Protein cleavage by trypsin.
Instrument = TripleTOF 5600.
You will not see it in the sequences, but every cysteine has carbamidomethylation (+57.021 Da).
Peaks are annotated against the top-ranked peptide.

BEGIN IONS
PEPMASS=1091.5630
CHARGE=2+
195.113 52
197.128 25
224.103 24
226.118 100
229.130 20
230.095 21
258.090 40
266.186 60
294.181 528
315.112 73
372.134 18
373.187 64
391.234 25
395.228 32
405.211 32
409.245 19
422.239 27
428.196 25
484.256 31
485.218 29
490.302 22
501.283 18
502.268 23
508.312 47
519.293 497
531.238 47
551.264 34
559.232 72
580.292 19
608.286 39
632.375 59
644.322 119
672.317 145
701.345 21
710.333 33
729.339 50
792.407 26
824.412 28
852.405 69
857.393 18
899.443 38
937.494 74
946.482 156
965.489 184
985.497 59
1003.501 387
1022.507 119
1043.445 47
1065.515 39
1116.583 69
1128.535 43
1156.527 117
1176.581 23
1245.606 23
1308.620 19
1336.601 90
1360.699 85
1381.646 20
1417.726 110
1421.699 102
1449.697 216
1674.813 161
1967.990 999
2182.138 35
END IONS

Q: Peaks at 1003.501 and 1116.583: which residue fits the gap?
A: Delta = 113.082; match: leucine or isoleucine (L/I) (residue mass 113.084).

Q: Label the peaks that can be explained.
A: y2 at 294.18, y3 at 422.24, y4 at 519.29, y5 at 632.38, y6 at 792.41, y8 at 946.48, y9 at 1003.50, y10 at 1116.58, y12 at 1360.70, y13 at 1417.73, y15 at 1674.81, y18 at 1967.99, b4 at 409.25, b5 at 508.31, y3-NH3 at 405.21, y4-H2O at 501.28, y4-NH3 at 502.27, b2-H2O at 197.13, b4-H2O at 391.23, b5-H2O at 490.30, int. PP at 195.11, int. PQ at 226.12, int. PC-CO at 230.10, int. PC at 258.09, int. PCG at 315.11, int. GPGC at 372.13, int. PQF at 373.19, int. TPPV at 395.23, int. PGCL at 428.20, int. PPVPC at 551.26, int. PCGPF at 559.23, int. PPVPCG at 608.29, int. PCGPFI at 672.32

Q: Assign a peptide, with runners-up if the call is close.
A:
1. ITPPVPCGPFIGPGCLPQFK, probability 0.99

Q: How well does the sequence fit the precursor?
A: Using the theoretical m/z of 1091.5630, one obtains an error of 0.0 ppm.